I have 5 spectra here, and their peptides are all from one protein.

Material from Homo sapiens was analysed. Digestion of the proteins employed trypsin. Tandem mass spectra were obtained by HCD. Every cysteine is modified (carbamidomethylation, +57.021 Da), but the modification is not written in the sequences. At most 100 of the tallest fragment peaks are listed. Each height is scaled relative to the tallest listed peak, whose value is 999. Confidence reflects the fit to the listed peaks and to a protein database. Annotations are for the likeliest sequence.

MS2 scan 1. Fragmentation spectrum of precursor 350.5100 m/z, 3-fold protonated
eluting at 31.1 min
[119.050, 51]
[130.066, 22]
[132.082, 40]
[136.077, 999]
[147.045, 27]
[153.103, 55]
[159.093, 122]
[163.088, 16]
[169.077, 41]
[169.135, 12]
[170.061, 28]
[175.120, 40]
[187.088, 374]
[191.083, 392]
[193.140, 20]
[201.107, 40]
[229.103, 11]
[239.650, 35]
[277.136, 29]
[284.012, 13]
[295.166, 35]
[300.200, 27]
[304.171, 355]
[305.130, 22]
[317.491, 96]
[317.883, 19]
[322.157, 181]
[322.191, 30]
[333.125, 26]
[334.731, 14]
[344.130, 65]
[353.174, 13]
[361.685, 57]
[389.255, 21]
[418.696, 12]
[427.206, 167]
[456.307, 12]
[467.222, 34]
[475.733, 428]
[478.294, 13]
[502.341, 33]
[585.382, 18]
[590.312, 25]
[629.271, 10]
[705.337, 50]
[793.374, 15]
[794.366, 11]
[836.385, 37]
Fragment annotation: 175.12 [y1], 322.19 [y2], 478.29 [y3], 239.65 [y3²⁺], 304.17 [y4²⁺], 361.69 [y5²⁺], 427.21 [y6²⁺], 475.73 [y7²⁺], 317.49 [y7³⁺], 590.31 [y4-NH3], 295.17 [y4-H2O²⁺], 705.34 [y5-NH3], 353.17 [y5-NH3²⁺], 836.39 [y6-NH3], 418.70 [y6-NH3²⁺], 467.22 [y7-NH3²⁺], 169.14 [a2], 344.13 [int. PMD]
What it could be:
  VPMDERFR (good)

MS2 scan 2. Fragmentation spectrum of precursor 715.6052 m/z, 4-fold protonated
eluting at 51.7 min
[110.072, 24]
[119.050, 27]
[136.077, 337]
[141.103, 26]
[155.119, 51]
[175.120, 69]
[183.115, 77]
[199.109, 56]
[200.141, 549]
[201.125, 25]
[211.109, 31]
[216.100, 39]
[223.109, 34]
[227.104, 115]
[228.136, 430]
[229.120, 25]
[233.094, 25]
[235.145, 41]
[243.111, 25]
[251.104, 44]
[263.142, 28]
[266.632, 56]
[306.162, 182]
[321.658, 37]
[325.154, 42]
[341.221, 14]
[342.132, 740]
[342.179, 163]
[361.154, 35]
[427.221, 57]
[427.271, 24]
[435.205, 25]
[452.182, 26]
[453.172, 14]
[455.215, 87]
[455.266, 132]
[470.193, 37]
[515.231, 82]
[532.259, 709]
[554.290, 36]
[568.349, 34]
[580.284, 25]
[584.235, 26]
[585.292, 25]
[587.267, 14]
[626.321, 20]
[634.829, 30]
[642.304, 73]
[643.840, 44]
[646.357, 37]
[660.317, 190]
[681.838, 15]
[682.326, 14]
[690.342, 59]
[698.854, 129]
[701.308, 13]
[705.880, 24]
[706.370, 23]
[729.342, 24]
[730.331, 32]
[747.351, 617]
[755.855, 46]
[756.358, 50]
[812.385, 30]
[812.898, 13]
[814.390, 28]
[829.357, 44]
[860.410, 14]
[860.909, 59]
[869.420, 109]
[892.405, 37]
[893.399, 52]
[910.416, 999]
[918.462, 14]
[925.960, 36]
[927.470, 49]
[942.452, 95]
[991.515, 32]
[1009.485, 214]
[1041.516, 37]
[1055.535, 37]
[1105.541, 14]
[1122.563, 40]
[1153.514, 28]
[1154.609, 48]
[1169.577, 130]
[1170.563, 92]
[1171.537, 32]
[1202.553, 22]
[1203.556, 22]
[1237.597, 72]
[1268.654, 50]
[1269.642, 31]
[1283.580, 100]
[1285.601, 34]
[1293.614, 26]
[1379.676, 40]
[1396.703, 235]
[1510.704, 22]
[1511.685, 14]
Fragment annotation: 175.12 [y1], 306.16 [y2], 435.21 [y3], 532.26 [y4], 266.63 [y4²⁺], 660.32 [y5], 747.35 [y6], 910.42 [y7], 1009.49 [y8], 1122.56 [y9], 1237.60 [y10], 228.14 [b2], 342.18 [b3], 455.27 [b4], 568.35 [b5], 1154.61 [b10], 1268.65 [b11], 634.83 [b11²⁺], 1396.70 [b12], 698.85 [b12²⁺], 869.42 [b15²⁺], 925.96 [b16²⁺], 515.23 [y4-NH3], 642.30 [y5-H2O], 321.66 [y5-H2O²⁺], 729.34 [y6-H2O], 730.33 [y6-NH3], 892.41 [y7-H2O], 893.40 [y7-NH3], 1105.54 [y9-NH3], 211.11 [b2-NH3], 325.15 [b3-NH3], 626.32 [b11-NH3²⁺], 1379.68 [b12-NH3], 690.34 [b12-NH3²⁺], 860.41 [b15-H2O²⁺], 860.91 [b15-NH3²⁺], 200.14 [a2], 427.27 [a4], 199.11 [int. PE-CO], 201.13 [int. DL-CO], 216.10 [int. NT], 223.11 [int. YS-CO], 227.10 [int. PE], 229.12 [int. DL], 233.09 [int. YS-H2O], 235.15 [int. VY-CO], 243.11 [int. NQ], 251.10 [int. YS], 263.14 [int. VY], 341.22 [int. LNI], 342.13 [int. PED], 455.22 [int. PEDL], 470.19 [int. QPED], 554.29 [int. PEDLV], 110.07 [imm(H)], 136.08 [imm(Y)]
What it could be:
  NLNIINTHAYNQPEDLVYSQPEMR (firm)

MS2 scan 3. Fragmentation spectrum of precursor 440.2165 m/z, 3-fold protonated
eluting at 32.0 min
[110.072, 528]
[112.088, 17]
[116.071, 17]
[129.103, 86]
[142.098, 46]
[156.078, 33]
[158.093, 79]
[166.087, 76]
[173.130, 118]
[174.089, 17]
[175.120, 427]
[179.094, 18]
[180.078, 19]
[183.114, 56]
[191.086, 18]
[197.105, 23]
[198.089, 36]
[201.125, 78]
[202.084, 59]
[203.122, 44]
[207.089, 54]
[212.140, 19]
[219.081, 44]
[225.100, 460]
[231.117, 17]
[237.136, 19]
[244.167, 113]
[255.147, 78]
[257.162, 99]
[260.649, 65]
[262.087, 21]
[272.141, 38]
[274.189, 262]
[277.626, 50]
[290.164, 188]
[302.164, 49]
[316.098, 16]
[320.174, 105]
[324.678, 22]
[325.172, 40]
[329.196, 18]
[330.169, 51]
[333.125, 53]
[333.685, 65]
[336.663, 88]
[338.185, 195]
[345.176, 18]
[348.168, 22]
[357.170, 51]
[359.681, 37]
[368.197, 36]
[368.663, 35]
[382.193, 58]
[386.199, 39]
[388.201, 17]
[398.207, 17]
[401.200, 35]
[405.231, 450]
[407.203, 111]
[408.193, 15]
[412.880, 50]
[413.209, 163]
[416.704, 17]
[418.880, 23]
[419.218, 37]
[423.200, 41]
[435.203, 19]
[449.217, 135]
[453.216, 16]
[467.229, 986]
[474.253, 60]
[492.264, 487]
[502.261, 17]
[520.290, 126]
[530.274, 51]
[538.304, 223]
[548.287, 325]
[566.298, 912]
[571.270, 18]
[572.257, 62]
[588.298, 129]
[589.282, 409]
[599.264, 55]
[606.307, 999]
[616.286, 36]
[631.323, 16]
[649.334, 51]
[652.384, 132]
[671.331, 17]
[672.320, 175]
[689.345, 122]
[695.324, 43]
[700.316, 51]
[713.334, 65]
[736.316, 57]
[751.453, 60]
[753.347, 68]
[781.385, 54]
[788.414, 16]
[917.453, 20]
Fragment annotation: 175.12 [y1], 274.19 [y2], 405.23 [y3], 492.26 [y4], 606.31 [y5], 753.35 [y6], 225.10 [b2], 338.19 [b3], 467.23 [b4], 566.30 [b5], 713.33 [b6], 357.17 [b6²⁺], 158.09 [y1-NH3], 257.16 [y2-NH3], 388.20 [y3-NH3], 474.25 [y4-H2O], 588.30 [y5-H2O], 589.28 [y5-NH3], 689.35 [y6-CH4SO], 736.32 [y6-NH3], 368.66 [y6-NH3²⁺], 788.41 [y7-CH4SO], 917.45 [y8-CH4SO], 207.09 [b2-H2O], 320.17 [b3-H2O], 449.22 [b4-H2O], 548.29 [b5-H2O], 649.33 [b6-CH4SO], 695.32 [b6-H2O], 348.17 [b6-H2O²⁺], 197.11 [a2], 538.30 [a5], 418.88 [precursor-CH4SO³⁺], 173.13 [int. SL-CO], 174.09 [int. NS-CO], 183.11 [int. SL-H2O], 191.09 [int. SM-CO], 201.13 [int. SL], 202.08 [int. NS], 203.12 [int. MV-CO], 219.08 [int. SM], 231.12 [int. MV], 262.09 [int. M(+15.99)N], 330.17 [int. SLE], 333.13 [int. NSM], 110.07 [imm(H)], 112.09 [imm(R-NH3)]
What it could be:
  HSLEVM(+15.99)NSMVR (firm)

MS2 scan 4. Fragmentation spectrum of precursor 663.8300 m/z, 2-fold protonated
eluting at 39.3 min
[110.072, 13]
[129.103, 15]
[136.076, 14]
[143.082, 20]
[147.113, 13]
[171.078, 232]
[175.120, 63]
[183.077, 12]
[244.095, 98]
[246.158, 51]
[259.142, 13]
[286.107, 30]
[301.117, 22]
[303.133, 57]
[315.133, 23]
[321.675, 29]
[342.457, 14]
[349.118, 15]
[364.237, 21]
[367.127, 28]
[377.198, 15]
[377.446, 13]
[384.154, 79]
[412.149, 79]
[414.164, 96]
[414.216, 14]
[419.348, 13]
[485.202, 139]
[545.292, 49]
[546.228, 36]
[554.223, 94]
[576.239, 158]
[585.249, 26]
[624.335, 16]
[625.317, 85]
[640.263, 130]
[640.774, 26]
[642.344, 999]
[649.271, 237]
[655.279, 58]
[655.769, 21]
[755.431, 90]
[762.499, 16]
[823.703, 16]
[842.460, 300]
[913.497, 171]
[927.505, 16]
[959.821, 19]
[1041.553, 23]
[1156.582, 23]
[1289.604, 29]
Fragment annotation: 175.12 [y1], 246.16 [y2], 377.20 [y3], 545.29 [y5], 642.34 [y6], 321.68 [y6²⁺], 755.43 [y7], 842.46 [y8], 913.50 [y9], 1041.55 [y10], 1156.58 [y11], 171.08 [b1], 286.11 [b2], 414.16 [b3], 485.20 [b4], 625.32 [y6-NH3], 554.22 [b5-H2O], 143.08 [a1], 244.10 [int. DQ], 315.13 [int. DQA]
What it could be:
  (+42.01)-QDQASLPPAMAR (firm)

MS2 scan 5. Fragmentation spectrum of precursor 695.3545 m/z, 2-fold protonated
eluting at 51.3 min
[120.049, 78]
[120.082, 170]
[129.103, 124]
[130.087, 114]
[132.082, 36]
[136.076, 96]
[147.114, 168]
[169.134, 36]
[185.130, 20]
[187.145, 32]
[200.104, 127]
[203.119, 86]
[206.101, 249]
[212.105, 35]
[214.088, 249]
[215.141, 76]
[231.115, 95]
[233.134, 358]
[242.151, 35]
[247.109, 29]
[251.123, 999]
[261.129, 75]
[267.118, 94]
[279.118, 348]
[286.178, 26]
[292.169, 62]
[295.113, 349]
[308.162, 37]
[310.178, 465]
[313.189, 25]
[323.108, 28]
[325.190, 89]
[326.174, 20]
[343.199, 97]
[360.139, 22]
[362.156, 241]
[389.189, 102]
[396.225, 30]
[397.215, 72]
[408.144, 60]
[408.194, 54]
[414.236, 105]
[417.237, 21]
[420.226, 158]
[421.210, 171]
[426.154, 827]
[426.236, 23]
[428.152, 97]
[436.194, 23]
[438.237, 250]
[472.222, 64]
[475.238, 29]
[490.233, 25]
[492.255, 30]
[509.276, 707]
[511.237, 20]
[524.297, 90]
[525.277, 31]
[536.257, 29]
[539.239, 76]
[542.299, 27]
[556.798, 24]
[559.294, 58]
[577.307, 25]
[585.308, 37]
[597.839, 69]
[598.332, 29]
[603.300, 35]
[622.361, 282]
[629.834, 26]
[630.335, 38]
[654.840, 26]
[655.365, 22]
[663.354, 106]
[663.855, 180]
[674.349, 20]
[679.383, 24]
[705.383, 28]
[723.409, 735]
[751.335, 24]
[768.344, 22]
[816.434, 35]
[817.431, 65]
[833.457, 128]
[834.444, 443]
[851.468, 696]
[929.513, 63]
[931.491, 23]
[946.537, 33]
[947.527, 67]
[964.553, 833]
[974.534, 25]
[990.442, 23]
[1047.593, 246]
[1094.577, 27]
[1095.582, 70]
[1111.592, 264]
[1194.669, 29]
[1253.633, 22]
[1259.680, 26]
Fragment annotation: 147.11 [y1], 310.18 [y2], 438.24 [y3], 509.28 [y4], 622.36 [y5], 723.41 [y6], 851.47 [y7], 426.24 [y7²⁺], 964.55 [y8], 1111.59 [y9], 629.83 [y10²⁺], 279.12 [b2], 426.15 [b3], 539.24 [b4], 768.34 [b6], 129.10 [y1-H2O], 130.09 [y1-NH3], 292.17 [y2-H2O], 420.23 [y3-H2O], 421.21 [y3-NH3], 833.46 [y7-H2O], 834.44 [y7-NH3], 417.24 [y7-H2O²⁺], 946.54 [y8-H2O], 947.53 [y8-NH3], 1047.59 [y9-CH4SO], 362.16 [b3-CH4SO], 408.14 [b3-H2O], 475.24 [b4-CH4SO], 603.30 [b5-CH4SO], 817.43 [b7-CH4SO], 251.12 [a2], 663.35 [precursor-CH4SO²⁺], 185.13 [int. IA], 187.15 [int. TI-CO], 200.10 [int. AQ], 215.14 [int. TI], 233.13 [int. M(+15.99)I-CO], 242.15 [int. IQ], 261.13 [int. M(+15.99)I], 267.12 [int. FM(+15.99)-CO], 286.18 [int. TIA], 295.11 [int. FM(+15.99)], 313.19 [int. IAQ], 325.19 [int. IQT-H2O], 343.20 [int. IQT], 389.19 [int. M(+15.99)IQ], 414.24 [int. QTIA], 490.23 [int. M(+15.99)IQT], 536.26 [int. FM(+15.99)IQ], 120.08 [imm(F)], 136.08 [imm(Y)], 630.34 [y10²⁺+i]
What it could be:
  MFM(+15.99)IQTIAQYK (firm)

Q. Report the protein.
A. Tyrosine-protein phosphatase non-receptor type 14 (PTPN14, Q15678).

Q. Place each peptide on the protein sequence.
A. NLNIINTHAYNQPEDLVYSQPEMR (468-491), HSLEVMNSMVR (641-651), QDQASLPPAMAR (766-777), VPMDERFR (891-898), MFMIQTIAQYK (1161-1171).

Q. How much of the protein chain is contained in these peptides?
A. Residues covered: 66; residues in the protein: 1187; coverage: 6%.